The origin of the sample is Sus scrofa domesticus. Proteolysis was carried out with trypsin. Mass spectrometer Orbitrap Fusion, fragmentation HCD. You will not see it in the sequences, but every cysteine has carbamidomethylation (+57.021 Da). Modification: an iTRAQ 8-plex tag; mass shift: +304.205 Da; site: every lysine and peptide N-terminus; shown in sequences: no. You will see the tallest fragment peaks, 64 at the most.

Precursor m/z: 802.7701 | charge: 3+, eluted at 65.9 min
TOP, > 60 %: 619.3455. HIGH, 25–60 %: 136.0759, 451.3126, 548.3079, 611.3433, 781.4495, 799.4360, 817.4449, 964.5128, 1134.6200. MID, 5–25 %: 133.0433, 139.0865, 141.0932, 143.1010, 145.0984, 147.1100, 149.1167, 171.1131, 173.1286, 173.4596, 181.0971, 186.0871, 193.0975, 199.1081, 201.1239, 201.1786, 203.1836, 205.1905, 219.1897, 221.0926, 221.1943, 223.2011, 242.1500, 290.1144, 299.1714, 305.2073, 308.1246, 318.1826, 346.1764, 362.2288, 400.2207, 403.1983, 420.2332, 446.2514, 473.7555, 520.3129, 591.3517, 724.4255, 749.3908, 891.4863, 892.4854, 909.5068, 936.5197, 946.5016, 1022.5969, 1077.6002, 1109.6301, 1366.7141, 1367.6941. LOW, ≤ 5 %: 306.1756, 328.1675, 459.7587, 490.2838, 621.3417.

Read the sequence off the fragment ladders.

The neutral mass of the precursor (m/z 802.7701, 3+) is 2405.288 Da.

The y ions, taken from the C-terminus, build up from water plus a proton (19.018):
y1 451.3126: +432.2948 = K(+304.21)
y2 611.3433: +160.0307 = C(+57.02)
y3 724.4255: +113.0822 = L/I
y4 781.4495: +57.0240 = G
y5 909.5068: +128.0573 = Q
y6 1022.5969: +113.0901 = L/I
y7 1109.6301: +87.0332 = S
Difference between MH+ and the last y ion: 1296.67 = a gap, left open

The b-ion series, read from the N-terminus, with a start of 1.007 (one proton):
b1 362.2288: +361.2215 = G with the terminal +304.21
b2 548.3079: +186.0791 = W
b3 619.3455: +71.0376 = A
b5 817.4449: +198.0994 = possibly P + T (order not shown)
b6 964.5128: +147.0679 = F
b7 1077.6002: +113.0874 = L/I
b8 1134.6200: +57.0198 = G

Across the two ladders, b 1134.6200 to the complement of y 1109.6301: 163.05 = Y

These steps get as far as GWA<198.0994>FLGYSLQGLCK, leaving the gaps open. Leu and Ile weigh the same, so both are written L.

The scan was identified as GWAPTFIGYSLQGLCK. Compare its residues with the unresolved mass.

198.0994 = PT (calculated 198.100)
Whole peptide: calculated 2405.303 Da, measured 2405.288.

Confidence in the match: 0.99
Fragment ions: y(1) at 451.3126, y(2) at 611.3433, y(2) 2+ at 306.1756, y(3) at 724.4255, y(4) at 781.4495, y(5) at 909.5068, y(6) at 1022.5969, y(7) at 1109.6301, b(1) at 362.2288, b(2) at 548.3079, b(3) at 619.3455, b(5) at 817.4449, b(6) at 964.5128, b(7) at 1077.6002, b(8) at 1134.6200, y(5)-NH3 at 892.4854, b(5)-H2O at 799.4360, b(6)-H2O at 946.5016, b(10)-H2O at 1366.7141, a(2) at 520.3129, a(3) at 591.3517, a(6) at 936.5197, int(IG) at 171.1131, int(SL-CO) at 173.1286, int(PT-H2O) at 181.0971, int(QG) at 186.0871, int(GY-CO) at 193.0975, int(PT) at 199.1081, int(SL) at 201.1239, int(GY) at 221.0926, int(LQ) at 242.1500, int(LQG) at 299.1714, int(GYS) at 308.1246, int(PTF) at 346.1764, Imm-C(cam) at 133.0433, Imm-Y at 136.0759